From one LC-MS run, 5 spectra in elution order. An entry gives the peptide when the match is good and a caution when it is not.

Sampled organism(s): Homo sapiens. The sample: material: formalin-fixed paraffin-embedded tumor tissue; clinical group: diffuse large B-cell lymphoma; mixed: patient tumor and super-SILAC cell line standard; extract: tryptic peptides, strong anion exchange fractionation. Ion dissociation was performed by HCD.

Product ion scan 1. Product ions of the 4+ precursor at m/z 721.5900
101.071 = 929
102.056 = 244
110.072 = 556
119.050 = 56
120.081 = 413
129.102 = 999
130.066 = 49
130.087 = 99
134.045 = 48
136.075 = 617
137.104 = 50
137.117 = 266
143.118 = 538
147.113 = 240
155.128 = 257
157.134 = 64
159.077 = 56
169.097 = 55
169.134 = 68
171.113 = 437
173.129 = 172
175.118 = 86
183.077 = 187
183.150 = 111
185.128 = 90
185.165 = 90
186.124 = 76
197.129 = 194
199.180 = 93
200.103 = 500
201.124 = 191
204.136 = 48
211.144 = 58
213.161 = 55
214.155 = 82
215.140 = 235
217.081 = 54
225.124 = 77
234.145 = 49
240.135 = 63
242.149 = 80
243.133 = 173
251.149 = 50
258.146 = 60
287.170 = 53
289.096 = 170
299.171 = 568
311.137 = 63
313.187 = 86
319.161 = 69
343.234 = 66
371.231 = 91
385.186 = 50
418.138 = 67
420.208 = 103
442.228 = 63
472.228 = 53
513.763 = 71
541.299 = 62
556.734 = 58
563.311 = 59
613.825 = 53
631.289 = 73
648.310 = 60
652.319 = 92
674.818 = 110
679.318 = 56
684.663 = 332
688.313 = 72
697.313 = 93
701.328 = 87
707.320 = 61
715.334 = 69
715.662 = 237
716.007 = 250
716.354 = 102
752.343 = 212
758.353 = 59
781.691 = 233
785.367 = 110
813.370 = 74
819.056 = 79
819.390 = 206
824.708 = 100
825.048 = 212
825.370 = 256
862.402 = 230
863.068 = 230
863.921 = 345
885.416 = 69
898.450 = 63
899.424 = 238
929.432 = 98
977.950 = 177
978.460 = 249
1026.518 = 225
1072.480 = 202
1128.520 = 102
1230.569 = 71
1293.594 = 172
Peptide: VAQLEAQC[+57.0215]QEPC[+57.0215]KDTVQIHDITGKD, 90%
Mods: carbamidomethylation on C8 and carbamidomethylation on C12
Elemental formula: C119H195N35O44S2
Residues the ladder does not order: V1-A2, A6-Q7, C8-E10, P11-D14, T15-V16, D20-I21, G23-K24
Matched peaks:
134.045	y1
319.161	y3
420.208	y4
648.310	y6
785.367	y7
898.450	y8
1026.518	y9
513.763	y9++
613.825	y11++
863.921	y15++
1072.480	y18++
715.334	y18+++
781.691	y20+++
824.708	y21+++
862.402	y22+++
171.113	b2
299.171	b3
541.299	b5
929.432	b16++
258.146	y5-H2O++
631.289	y6-NH3
143.118	a2
287.170	internal-TGK
313.187	internal-AQL
418.138	internal-C[+57.0215]QE
442.228	internal-AQLE
701.328	internal-PC[+57.0215]KDTV
101.071	Q immonium
102.056	E immonium
110.072	H immonium
825.048	y21+++ M+1

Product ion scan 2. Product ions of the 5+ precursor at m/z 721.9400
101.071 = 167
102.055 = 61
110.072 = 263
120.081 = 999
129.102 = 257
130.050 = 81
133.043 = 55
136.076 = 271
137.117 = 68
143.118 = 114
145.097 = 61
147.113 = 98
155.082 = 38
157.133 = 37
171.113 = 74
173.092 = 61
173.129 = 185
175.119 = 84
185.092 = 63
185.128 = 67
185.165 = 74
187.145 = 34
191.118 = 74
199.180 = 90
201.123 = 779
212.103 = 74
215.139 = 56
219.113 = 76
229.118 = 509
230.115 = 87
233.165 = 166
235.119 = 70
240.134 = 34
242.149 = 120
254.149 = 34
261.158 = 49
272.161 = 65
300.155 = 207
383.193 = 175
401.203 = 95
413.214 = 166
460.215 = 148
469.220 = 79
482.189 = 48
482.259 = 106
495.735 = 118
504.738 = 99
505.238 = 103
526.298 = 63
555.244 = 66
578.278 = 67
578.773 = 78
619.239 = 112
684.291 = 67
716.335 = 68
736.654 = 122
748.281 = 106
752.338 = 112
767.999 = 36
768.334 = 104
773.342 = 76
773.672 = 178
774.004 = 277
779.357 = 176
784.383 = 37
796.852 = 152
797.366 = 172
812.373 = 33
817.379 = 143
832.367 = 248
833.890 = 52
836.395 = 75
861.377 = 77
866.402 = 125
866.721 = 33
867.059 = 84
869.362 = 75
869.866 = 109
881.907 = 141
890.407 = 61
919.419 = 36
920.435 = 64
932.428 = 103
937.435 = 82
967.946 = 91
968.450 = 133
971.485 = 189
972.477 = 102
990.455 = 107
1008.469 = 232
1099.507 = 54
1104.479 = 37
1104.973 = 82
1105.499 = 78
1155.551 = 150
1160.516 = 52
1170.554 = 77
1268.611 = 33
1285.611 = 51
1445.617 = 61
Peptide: [+43.0058]-GRDC[+57.0215]TVEMPILKDLATVAFC[+57.0215]DAQSTQEIHEK, 90%
Mods: carbamylation on the N-terminus, carbamidomethylation on C4 and carbamidomethylation on C20
Elemental formula: C151H245N43O53S3
Residues the ladder does not order: G1-L14, D21-A22, S24-E27, H29-E30
Matched peaks:
147.113	y1
413.214	y3
526.298	y4
971.485	y8
1285.611	y11
1445.617	y12
796.852	y13++
832.367	y14++
555.244	y14+++
881.907	y15++
932.428	y16++
967.946	y17++
836.395	b22+++
129.102	y1-H2O
383.193	y6-H2O++
254.149	internal-ATV-H2O
272.161	internal-ATV
300.155	internal-DLA
401.203	internal-DLAT
101.071	Q immonium
102.055	E immonium
110.072	H immonium
120.081	F immonium
133.043	C(cam) immonium
968.450	y17++ M+1

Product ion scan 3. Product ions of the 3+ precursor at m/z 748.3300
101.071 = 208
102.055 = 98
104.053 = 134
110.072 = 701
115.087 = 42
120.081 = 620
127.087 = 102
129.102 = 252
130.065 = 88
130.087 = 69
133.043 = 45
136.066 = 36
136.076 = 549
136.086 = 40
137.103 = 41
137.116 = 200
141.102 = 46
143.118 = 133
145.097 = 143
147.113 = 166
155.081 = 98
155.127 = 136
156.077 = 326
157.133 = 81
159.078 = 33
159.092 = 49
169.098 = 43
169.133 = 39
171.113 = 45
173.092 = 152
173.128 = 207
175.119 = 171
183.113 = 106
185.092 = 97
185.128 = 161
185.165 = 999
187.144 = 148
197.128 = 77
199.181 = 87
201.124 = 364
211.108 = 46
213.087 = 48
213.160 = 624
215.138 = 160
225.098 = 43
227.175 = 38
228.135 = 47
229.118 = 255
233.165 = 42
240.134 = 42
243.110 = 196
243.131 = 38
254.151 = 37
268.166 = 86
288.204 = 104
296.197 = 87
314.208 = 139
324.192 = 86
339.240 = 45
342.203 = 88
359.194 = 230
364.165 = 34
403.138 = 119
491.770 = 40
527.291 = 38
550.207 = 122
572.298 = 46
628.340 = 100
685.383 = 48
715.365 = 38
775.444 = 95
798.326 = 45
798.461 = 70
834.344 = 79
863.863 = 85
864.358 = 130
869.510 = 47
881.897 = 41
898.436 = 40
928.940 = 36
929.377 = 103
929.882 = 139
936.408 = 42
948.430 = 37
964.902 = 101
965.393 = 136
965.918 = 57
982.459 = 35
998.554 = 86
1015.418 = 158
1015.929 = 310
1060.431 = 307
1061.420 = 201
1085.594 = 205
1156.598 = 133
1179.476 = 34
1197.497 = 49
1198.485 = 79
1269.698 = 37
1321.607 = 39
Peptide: VLTAMN[+0.9840]QTWHPEHFFC[+57.0215]SH, 65% / VLTAMNQ[+0.9840]TWHPEHFFC[+57.0215]SH, 30%
The fragments leave the site open.
Matched peaks, taking the likeliest candidate:
156.077	y1
243.110	y2
403.138	y3
550.207	y4
834.344	y6
1060.431	y8
1197.497	y9
864.358	y13++
929.882	y14++
965.393	y15++
1015.929	y16++
213.160	b2
314.208	b3
225.098	y2-H2O
1179.476	y9-H2O
798.326	y12-NH3++
296.197	b3-H2O
185.165	a2
145.097	internal-TA-CO
155.081	internal-TA-H2O
173.092	internal-TA
187.144	internal-LT-CO
197.128	internal-LT-H2O
215.138	internal-LT
364.165	internal-HPE
101.071	Q immonium
102.055	E immonium
104.053	M immonium
110.072	H immonium
120.081	F immonium
133.043	C(cam) immonium
159.092	W immonium

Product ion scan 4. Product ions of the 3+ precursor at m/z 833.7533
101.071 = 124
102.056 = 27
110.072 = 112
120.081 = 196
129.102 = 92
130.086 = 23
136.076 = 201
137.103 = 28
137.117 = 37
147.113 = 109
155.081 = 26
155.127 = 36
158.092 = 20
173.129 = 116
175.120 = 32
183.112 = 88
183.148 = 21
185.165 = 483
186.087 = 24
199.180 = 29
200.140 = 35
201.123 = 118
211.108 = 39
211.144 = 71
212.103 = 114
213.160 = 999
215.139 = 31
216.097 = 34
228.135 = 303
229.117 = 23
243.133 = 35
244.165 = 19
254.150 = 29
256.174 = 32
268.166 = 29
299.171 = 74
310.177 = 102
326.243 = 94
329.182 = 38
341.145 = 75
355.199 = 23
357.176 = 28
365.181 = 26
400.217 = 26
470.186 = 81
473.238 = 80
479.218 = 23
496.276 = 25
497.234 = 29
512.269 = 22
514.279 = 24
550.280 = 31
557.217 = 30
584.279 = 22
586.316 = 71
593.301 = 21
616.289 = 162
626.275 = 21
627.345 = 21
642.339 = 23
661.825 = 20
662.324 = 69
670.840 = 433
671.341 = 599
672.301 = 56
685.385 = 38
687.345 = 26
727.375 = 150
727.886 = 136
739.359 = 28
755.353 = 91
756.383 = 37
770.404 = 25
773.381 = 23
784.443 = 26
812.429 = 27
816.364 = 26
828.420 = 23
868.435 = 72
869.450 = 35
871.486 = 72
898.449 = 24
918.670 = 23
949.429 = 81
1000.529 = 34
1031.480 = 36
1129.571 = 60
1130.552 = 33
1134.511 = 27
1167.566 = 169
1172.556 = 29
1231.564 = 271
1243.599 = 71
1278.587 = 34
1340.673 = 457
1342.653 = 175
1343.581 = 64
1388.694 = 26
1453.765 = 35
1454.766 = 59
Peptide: [+42.0106]-EEQYNKIVIPNEESVVIYYK, 90%
Mods: acetylation on the N-terminus
Elemental formula: C115H175N25O37
Residues the ladder does not order: E1-V8
Matched peaks:
147.113	y1
310.177	y2
473.238	y3
586.316	y4
685.385	y5
784.443	y6
871.486	y7
1000.529	y8
1129.571	y9
1243.599	y10
1340.673	y11
670.840	y11++
1453.765	y12
727.375	y12++
129.102	y1-H2O
130.086	y1-NH3
661.825	y11-H2O++
662.324	y11-NH3++
816.364	b6-H2O
326.243	internal-IVI
341.145	internal-PNE
470.186	internal-PNEE
557.217	internal-PNEES
101.071	Q immonium
102.056	E immonium
136.076	Y immonium
671.341	y11++ M+1
1454.766	y12 M+1

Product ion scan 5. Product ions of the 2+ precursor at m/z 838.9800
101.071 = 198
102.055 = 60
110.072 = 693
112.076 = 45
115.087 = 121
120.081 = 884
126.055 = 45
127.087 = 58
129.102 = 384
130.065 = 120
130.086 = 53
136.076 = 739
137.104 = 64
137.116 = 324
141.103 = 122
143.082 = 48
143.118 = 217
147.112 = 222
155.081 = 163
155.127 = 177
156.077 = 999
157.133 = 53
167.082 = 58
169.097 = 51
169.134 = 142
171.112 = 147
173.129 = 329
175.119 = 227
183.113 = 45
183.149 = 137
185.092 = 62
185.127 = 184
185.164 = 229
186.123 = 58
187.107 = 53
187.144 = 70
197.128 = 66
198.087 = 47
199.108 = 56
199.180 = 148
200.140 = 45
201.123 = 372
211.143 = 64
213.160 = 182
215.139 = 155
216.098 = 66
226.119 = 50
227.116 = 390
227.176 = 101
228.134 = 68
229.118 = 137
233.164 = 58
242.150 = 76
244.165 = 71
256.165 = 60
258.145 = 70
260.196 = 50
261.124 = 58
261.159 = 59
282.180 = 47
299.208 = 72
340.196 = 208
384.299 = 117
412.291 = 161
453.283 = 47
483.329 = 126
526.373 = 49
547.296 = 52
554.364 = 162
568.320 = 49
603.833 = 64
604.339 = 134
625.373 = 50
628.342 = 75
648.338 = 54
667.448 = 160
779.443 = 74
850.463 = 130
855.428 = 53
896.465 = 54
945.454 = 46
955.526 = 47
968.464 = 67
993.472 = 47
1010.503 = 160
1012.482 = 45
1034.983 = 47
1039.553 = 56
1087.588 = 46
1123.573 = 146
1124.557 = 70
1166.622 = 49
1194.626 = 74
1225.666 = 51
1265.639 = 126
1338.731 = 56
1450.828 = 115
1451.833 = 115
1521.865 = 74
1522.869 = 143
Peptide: KGLIAAIC[+57.0215]AGPTALLAH, 99%
Mods: carbamidomethylation on C8
Elemental formula: C75H129N21O20S
Residues the ladder does not order: K1-G2, T12-A13
Matched peaks:
156.077	y1
227.116	y2
340.196	y3
453.283	y4
625.373	y6
779.443	y8
850.463	y9
1010.503	y10
1123.573	y11
1194.626	y12
186.123	b2
299.208	b3
412.291	b4
483.329	b5
554.364	b6
667.448	b7
955.526	b10
1450.828	b15
1521.865	b16
169.097	b2-NH3
282.180	b3-NH3
568.320	b12-H2O++
603.833	b13-H2O++
604.339	b13-NH3++
526.373	a6
226.119	internal-AGP
256.165	internal-IAA
110.072	H immonium
1451.833	b15 M+1